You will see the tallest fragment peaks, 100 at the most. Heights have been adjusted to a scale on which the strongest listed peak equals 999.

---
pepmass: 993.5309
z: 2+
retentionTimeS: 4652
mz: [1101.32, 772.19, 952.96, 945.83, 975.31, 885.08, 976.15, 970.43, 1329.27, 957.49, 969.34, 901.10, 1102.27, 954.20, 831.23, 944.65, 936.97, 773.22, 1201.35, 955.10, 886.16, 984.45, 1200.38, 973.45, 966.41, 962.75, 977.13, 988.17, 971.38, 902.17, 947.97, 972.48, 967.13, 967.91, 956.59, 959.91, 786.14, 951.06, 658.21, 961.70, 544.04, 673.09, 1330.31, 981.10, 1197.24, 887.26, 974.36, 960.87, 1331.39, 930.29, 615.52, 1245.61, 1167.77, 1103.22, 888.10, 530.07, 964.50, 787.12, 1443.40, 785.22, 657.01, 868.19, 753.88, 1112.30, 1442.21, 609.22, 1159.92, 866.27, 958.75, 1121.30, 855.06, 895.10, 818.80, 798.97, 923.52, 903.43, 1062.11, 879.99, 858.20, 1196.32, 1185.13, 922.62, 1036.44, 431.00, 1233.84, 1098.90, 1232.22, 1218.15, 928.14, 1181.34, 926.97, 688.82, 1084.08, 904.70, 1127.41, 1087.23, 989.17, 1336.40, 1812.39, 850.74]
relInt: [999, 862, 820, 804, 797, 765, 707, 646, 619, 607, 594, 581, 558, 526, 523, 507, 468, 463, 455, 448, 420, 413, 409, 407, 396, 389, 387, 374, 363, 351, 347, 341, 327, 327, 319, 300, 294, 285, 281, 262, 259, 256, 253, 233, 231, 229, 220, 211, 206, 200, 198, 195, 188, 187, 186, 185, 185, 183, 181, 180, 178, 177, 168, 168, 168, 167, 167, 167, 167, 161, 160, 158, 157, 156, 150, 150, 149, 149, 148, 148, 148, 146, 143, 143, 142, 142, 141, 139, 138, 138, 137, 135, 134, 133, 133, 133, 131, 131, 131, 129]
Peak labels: y4 = 530.07, y5 = 658.21, y6 = 772.19, y7 = 901.10, y8 = 988.17, y9 = 1101.32, y10 = 1200.38, y11 = 1329.27, y16²⁺ = 936.97, b5 = 544.04, b6 = 657.01, b7 = 786.14, b8 = 885.08, b11-H2O = 1196.32, p-H2O²⁺ = 984.45, y6 isotope = 773.22, b7 isotope = 787.12, b8 isotope = 886.16, y7 isotope = 902.17, y8 isotope = 989.17, y9 isotope = 1102.27, y11 isotope = 1330.31
Top hit: LPFGEIEVLSENQELIR
Est. probability: 0.99
Runners-up: nothing close
PTMs: none
Formula: C89H144N22O29
Calculated mass: 1985.0470 Da
Precursor error: +0.1 ppm
Intensity explained: 31%
Bond coverage: 10 of 16
Measured neutral mass: 1985.047 Da

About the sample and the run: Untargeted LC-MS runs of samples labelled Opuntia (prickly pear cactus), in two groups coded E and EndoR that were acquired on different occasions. Proteolytic enzyme: trypsin. Fragmentation method: CID. Low-resolution MS/MS; allow 0.5 m/z on fragment masses.